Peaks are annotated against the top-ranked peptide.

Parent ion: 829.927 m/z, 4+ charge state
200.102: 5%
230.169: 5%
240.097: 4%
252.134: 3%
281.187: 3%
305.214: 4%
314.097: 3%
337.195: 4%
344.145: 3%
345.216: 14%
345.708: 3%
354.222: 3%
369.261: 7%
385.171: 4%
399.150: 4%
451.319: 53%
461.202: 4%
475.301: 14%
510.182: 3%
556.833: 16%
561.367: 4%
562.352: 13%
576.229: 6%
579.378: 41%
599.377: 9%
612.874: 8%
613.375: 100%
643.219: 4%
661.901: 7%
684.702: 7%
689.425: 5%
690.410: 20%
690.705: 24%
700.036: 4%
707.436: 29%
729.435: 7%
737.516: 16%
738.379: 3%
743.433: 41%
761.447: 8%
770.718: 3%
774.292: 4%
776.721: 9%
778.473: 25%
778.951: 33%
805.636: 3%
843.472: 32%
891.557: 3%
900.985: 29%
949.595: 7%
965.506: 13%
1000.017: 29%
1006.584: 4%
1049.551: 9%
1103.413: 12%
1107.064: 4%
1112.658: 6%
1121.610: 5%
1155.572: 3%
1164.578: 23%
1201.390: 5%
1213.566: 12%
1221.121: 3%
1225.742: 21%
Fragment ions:
200.102 internal AQ
305.214 tag ion
344.145 internal DDL
345.708 y3-NH3++
354.222 y3++
369.261 b1++
451.319 y1
461.202 internal PYAE
475.301 b3++
556.833 b4++
561.367 y2-H2O
562.352 y2-NH3
576.229 internal PYAED
579.378 y2
613.375 b5++
661.901 b6++
689.425 y3-H2O
690.410 y3-NH3
707.436 y3
737.516 b1
743.433 b7++
761.447 y4-NH3
778.473 y4
778.951 b8++
843.472 b9++
891.557 y5
900.985 b10++
949.595 b3
965.506 b11++
1000.017 b12-H3PO4++
1006.584 y6
1049.551 b13-H3PO4++
1107.064 b14-H3PO4++
1112.658 b4
1121.610 y7
1164.578 b15-H3PO4++
1213.566 b15++
1221.121 b16-H3PO4++
1225.742 b5
Best candidate: (tmtpro)-K(tmtpro)PDYLPYAEDES(ph)VDDLAQQK(tmtpro) - 0.99
Elemental formula: C126[13C]21H230N27[15N]6O50P
Calculated mass: 3315.6734 Da
Matched intensity: 81%
Backbone bonds with an ion: 17 of 19
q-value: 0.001
Measured neutral mass: 3315.679 Da

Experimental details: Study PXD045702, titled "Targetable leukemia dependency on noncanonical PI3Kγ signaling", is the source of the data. Origin (species): Homo sapiens. Urea lysis, reduction/alkylation, LysC/trypsin digestion, TMTpro-18plex labelling, Fe-NTA phosphopeptide enrichment (mini-phos), StageTip desalting; nanoLC on Accucore C18 column, Orbitrap Fusion Lumos with FAIMSpro, high-resolution MS2. Recorded for this sample: extract: phosphopeptide enrichment (Fe-NTA). Digestion protease: trypsin. The peptide ions were fragmented by HCD; the mass spectrometer was Orbitrap Fusion Lumos.